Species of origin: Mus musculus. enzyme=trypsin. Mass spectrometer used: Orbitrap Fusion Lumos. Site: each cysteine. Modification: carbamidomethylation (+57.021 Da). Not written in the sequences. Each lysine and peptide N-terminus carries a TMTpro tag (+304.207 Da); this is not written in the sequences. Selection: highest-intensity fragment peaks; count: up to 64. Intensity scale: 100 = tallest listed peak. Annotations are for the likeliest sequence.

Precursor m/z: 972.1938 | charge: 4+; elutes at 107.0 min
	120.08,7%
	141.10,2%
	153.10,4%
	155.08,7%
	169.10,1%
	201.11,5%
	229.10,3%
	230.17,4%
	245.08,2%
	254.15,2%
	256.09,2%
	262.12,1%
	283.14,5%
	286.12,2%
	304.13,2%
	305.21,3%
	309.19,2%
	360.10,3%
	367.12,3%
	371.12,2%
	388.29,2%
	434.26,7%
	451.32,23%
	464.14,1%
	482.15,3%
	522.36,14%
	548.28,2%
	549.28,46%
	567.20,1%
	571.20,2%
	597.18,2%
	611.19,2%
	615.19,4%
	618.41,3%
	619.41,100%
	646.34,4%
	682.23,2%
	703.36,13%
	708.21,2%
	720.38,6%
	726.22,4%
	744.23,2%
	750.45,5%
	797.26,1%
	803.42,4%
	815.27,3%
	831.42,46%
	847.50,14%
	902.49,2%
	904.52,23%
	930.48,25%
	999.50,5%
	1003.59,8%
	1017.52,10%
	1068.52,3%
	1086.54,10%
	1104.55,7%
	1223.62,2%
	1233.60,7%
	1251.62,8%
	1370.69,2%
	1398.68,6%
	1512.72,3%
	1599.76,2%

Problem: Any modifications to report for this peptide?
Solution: Yes, the peptide bears phosphorylation on S17.

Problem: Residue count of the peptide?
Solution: 30 amino acid residues.

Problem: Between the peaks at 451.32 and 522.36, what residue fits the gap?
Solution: Delta = 71.04; match: alanine (A) (residue mass 71.04).

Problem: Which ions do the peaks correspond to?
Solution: 619.41 y3, 549.28 b2, 831.42 b5, 930.48 b6, 904.52 y6, 451.32 y1, 847.50 y5, 522.36 y2, 703.36 b4, 1086.54 b8-H2O, 1017.52 b7, 1251.62 b9, 1003.59 y7, 434.26 b1, 1233.60 b9-H2O, 1104.55 b8, 120.08 imm F, 155.08 internal PG, 1398.68 b10, 750.45 y4, 283.14 internal PGQ, 201.11 internal PM-CO, 999.50 b7-H2O, 803.42 a5, 646.34 b3, 360.10 internal DED, 1512.72 b11, 305.21 cleaved tag, 229.10 internal PM, 245.08 internal ED, 1599.76 b12, 254.15 internal VGP, 902.49 a6, 141.10 internal PA-CO, 1223.62 a9, 1370.69 a10, 286.12 internal GPM, 169.10 internal PA, 262.12 internal FN

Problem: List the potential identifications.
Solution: EDPGQVSSFFNSEEAES(+79.97)GEDEDIVGPMPAK [0.85] or EDPGQVSSFFNS(+79.97)EEAESGEDEDIVGPMPAK [0.10]
The peaks do not settle the modification site.

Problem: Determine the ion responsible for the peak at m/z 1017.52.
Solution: At m/z 1017.52: b7, corresponding to the first 7 residues (EDPGQVS), charge 1+.

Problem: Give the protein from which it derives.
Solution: GPALPP motifs-containing protein 1 (Gpalpp1, Q69ZC8), residues 130 to 159.

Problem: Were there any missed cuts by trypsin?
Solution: No missed sites.